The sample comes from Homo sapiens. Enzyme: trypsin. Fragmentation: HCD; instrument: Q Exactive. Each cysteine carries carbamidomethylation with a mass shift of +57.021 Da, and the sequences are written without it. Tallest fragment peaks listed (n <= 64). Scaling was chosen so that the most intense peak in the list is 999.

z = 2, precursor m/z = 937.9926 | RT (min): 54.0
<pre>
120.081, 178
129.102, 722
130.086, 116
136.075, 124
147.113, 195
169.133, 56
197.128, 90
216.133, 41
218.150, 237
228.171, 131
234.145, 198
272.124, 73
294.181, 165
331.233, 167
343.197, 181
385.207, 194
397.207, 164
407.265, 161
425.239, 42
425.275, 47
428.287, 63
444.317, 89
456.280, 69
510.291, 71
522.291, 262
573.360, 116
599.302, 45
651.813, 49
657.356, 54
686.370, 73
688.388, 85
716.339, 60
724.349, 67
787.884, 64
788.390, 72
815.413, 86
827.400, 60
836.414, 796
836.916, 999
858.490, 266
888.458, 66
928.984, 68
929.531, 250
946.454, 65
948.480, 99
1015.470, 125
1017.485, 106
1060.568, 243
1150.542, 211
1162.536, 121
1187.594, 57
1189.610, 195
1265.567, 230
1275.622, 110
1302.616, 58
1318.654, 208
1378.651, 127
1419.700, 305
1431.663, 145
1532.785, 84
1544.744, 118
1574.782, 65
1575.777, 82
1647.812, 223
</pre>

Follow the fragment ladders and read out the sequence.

With a charge of 2+, the precursor at m/z 937.9926 amounts to 1873.971 Da as a neutral molecule.

y series, read from the C-terminus, beginning at water plus a proton (19.018):
y1 147.113: +128.095 = K
y2 218.150: +71.037 = A
y3 331.233: +113.083 = L/I
y4 444.317: +113.084 = L/I
y5 573.360: +129.043 = E
y6 688.388: +115.028 = D
y8 858.490: +170.102 = a gap consistent with A + V, or G + L/I
y9 929.531: +71.041 = A
y10 1060.568: +131.037 = M
y11 1189.610: +129.042 = E
y12 1318.654: +129.044 = E
y13 1419.700: +101.046 = T
y14 1532.785: +113.085 = L/I
y15 1647.812: +115.027 = maybe D
Remaining mass between the last y ion and MH+: 227.17 = a gap consistent with K + V

From a start of one proton (1.007), the b ions read from the N-terminal end:
b2 228.171: +227.164 = a gap consistent with K + V
b3 343.197: +115.026 = maybe D
b4 456.280: +113.083 = L/I
b6 686.370: +230.090 = a gap consistent with E + T, or M + V
b7 815.413: +129.043 = E
b8 946.454: +131.041 = M
b9 1017.485: +71.031 = A
b11 1187.594: +170.109 = a gap consistent with A + V, or G + L/I
b12 1302.616: +115.022 = D
b13 1431.663: +129.047 = E
b14 1544.744: +113.081 = L/I
Gap from the last b ion to MH+ - H2O: 312.22 = residues left unassigned

So far the sequence reads <227.164><115.026>LTEEMA<170.109>DELLAK, with masses in place of the unread parts. Leu and Ile weigh the same, so both are written L.

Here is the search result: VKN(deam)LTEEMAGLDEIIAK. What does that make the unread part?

227.164: VK, 227.163 by calculation
115.026: N(deam), 115.027 by calculation
170.109: GL, 170.106 by calculation
The peptide's calculated mass is 1873.971 Da.

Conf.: confident, 99%
Marked peaks: 129.102 y1-H2O; 130.086 y1-NH3; 147.113 y1; 218.150 y2; 228.171 b2; 331.233 y3; 343.197 b3; 428.287 a4; 444.317 y4; 456.280 b4; 573.360 y5; 651.813 b12^2+; 686.370 b6; 688.388 y6; 716.339 b13^2+; 815.413 b7; 858.490 y8; 888.458 y16^2+; 928.984 p-H2O^2+; 929.531 y9; 946.454 b8; 1017.485 b9; 1060.568 y10; 1187.594 b11; 1189.610 y11; 1302.616 b12; 1318.654 y12; 1419.700 y13; 1431.663 b13; 1532.785 y14; 1544.744 b14; 1647.812 y15